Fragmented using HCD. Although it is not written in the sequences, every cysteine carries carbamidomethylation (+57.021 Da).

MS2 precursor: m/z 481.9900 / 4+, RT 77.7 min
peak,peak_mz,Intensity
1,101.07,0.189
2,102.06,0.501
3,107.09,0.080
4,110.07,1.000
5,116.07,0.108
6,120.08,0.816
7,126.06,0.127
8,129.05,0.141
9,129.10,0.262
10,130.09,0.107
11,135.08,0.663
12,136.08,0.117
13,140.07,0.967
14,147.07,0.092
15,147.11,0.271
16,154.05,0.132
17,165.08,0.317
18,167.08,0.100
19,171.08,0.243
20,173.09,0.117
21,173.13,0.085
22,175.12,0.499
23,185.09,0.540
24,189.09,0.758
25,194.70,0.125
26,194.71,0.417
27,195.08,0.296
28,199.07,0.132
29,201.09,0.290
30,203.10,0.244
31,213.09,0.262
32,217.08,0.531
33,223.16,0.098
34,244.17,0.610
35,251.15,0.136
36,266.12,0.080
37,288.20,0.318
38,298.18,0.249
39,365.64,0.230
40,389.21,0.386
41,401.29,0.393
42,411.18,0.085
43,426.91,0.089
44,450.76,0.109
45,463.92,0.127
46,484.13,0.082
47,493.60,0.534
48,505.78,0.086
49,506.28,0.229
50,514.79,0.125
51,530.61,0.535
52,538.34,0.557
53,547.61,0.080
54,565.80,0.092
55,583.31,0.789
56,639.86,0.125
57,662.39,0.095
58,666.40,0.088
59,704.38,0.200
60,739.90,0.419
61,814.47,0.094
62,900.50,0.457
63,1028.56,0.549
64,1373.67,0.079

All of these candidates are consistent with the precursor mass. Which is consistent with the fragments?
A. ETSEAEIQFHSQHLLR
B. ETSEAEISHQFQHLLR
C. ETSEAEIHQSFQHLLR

C, that is, ETSEAEIHQSFQHLLR. The matched b and y ions number 12 for A, 12 for B and 16 for C.

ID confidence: very likely
Fragment annotation:
Imm-Q 101.07
a1+ 102.06
Imm-H 110.07
Imm-F 120.08
internal TS-H2O 171.08
internal EA-CO 173.09
y1+ 175.12
internal TS 189.09
internal SE-H2O 199.07
internal EA 201.09
a2+ 203.10
b2-H2O+ 213.09
internal SE 217.08
internal IH-CO 223.16
internal IH 251.15
internal HQ 266.12
y2+ 288.20
y9+++ 389.21
y3+ 401.29
y10+++ 426.91
y7++ 450.76
y12+++ 493.60
y8-H2O++ 505.78
y8-NH3++ 506.28
y8++ 514.79
y4+ 538.34
y9++ 583.31
y10++ 639.86
y5+ 666.40
y11++ 704.38
y12++ 739.90
y7+ 900.50
y8+ 1028.56